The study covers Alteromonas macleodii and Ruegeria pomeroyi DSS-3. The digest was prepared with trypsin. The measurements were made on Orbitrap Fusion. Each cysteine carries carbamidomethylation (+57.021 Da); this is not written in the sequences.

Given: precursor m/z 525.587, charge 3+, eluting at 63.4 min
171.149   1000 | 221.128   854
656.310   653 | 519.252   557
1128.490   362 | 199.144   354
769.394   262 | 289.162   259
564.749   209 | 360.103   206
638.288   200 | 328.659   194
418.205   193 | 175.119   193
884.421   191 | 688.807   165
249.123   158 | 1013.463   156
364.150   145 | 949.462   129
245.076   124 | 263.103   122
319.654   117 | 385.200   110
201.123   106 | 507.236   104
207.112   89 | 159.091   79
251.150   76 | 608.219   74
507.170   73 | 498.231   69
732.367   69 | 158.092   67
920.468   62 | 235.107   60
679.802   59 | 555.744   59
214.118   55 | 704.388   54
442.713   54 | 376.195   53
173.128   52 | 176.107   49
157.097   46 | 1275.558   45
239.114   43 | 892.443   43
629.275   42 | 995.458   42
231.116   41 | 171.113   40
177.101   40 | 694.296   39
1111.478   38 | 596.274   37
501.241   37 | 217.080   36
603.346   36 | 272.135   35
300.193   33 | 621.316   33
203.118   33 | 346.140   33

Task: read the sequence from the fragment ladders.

From precursor m/z 525.587 and charge 3+, the neutral mass comes to 1573.739 Da.

For the y series, read from the C-terminus and start from water plus a proton (19.018):
y1 175.119: +156.101 = R
y? 289.162: +114.043 = possibly N, or G + G
y? 418.205: +129.043 = E
y? 519.252: +101.047 = T
y? 656.310: +137.058 = H
y? 769.394: +113.084 = L/I
y? 884.421: +115.027 = D
y? 1013.463: +129.042 = E
y? 1128.490: +115.027 = D
y? 1275.558: +147.068 = F
Difference between MH+ and the last y ion: 299.19 = a gap that this step does not resolve

b ladder, starting at 1.007 for a proton, read from the N-terminus:
b2 199.144: +198.137 = possibly V + V
b3 300.193: +101.049 = T

From these steps alone: {198.137}TFDEDLHTE{114.043}R. L is written for L/I.

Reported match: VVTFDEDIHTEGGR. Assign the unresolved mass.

198.137 Da is VV, whose residues add up to 198.137.
114.043 Da is GG, whose residues add up to 114.043.
Calculated mass 1573.737 Da; observed 1573.739 Da.

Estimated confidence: confident
Interpreted peaks:
- 175.12: y1
- 289.16: y3
- 418.21: y4
- 519.25: y5
- 656.31: y6
- 328.66: y6^2+
- 769.39: y7
- 385.20: y7^2+
- 884.42: y8
- 442.71: y8^2+
- 1013.46: y9
- 507.24: y9^2+
- 1128.49: y10
- 564.75: y10^2+
- 1275.56: y11
- 638.29: y11^2+
- 688.81: y12^2+
- 199.14: b2
- 300.19: b3
- 158.09: y1-NH3
- 272.14: y3-NH3
- 501.24: y5-H2O
- 319.65: y6-H2O^2+
- 376.20: y7-H2O^2+
- 995.46: y9-H2O
- 498.23: y9-H2O^2+
- 555.74: y10-H2O^2+
- 629.28: y11-H2O^2+
- 679.80: y12-H2O^2+
- 171.15: a2
- 173.13: int VT-CO
- 201.12: int VT
- 217.08: int DE-CO
- 221.13: int TF-CO
- 235.11: int FD-CO
- 239.11: int HT
- 245.08: int DE
- 249.12: int TF
- 251.15: int IH
- 263.10: int FD
- 346.14: int TFD-H2O
- 360.10: int DED
- 364.15: int TFD
- 507.17: int FDED